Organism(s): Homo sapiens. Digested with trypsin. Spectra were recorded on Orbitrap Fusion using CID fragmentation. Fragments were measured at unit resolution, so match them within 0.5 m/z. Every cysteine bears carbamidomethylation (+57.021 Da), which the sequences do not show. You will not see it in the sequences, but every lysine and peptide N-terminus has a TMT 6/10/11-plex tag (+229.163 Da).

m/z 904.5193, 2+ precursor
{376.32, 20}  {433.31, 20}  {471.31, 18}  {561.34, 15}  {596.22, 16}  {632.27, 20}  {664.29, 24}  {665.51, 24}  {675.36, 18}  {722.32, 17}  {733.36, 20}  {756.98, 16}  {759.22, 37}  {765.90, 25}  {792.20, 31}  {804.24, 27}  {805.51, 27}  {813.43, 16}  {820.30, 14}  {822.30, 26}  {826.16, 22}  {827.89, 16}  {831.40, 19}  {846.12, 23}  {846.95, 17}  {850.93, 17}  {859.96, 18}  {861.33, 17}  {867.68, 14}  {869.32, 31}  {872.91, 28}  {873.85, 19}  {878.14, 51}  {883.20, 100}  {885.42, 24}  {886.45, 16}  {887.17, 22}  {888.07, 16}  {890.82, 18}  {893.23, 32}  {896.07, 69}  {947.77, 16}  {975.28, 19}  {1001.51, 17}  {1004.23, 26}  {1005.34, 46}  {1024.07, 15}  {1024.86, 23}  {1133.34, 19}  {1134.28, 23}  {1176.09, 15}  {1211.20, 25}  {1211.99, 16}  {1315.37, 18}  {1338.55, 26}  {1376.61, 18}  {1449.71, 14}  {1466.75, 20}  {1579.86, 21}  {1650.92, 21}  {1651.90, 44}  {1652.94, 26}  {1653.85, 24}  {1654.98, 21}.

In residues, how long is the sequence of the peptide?
Length: 13 residues.

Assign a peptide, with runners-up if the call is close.
1. LQGFEGTLTAQGK 99%

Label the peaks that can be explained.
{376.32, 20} [?]  {433.31, 20} [?]  {471.31, 18} [?]  {561.34, 15} [?]  {596.22, 16} [?]  {632.27, 20} [y4]  {664.29, 24} [?]  {665.51, 24} [?]  {675.36, 18} [b4]  {722.32, 17} [?]  {733.36, 20} [y5 or y12²⁺]  {756.98, 16} [?]  {759.22, 37} [?]  {765.90, 25} [?]  {792.20, 31} [?]  {804.24, 27} [b5]  {805.51, 27} [?]  {813.43, 16} [?]  {820.30, 14} [?]  {822.30, 26} [?]  {826.16, 22} [?]  {827.89, 16} [?]  {831.40, 19} [?]  {846.12, 23} [y6]  {846.95, 17} [?]  {850.93, 17} [?]  {859.96, 18} [?]  {861.33, 17} [b6]  {867.68, 14} [?]  {869.32, 31} [?]  {872.91, 28} [?]  {873.85, 19} [?]  {878.14, 51} [?]  {883.20, 100} [?]  {885.42, 24} [?]  {886.45, 16} [?]  {887.17, 22} [?]  {888.07, 16} [?]  {890.82, 18} [?]  {893.23, 32} [?]  {896.07, 69} [p-NH3²⁺]  {947.77, 16} [?]  {975.28, 19} [?]  {1001.51, 17} [?]  {1004.23, 26} [y8]  {1005.34, 46} [?]  {1024.07, 15} [?]  {1024.86, 23} [?]  {1133.34, 19} [y9]  {1134.28, 23} [?]  {1176.09, 15} [?]  {1211.20, 25} [?]  {1211.99, 16} [?]  {1315.37, 18} [?]  {1338.55, 26} [?]  {1376.61, 18} [?]  {1449.71, 14} [?]  {1466.75, 20} [?]  {1579.86, 21} [?]  {1650.92, 21} [?]  {1651.90, 44} [?]  {1652.94, 26} [?]  {1653.85, 24} [?]  {1654.98, 21} [?].

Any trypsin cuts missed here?
No site was missed.

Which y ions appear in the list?
y4, y6, y8 and y9.

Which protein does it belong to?
Kalirin (KALRN, O60229), residues 2110 to 2122.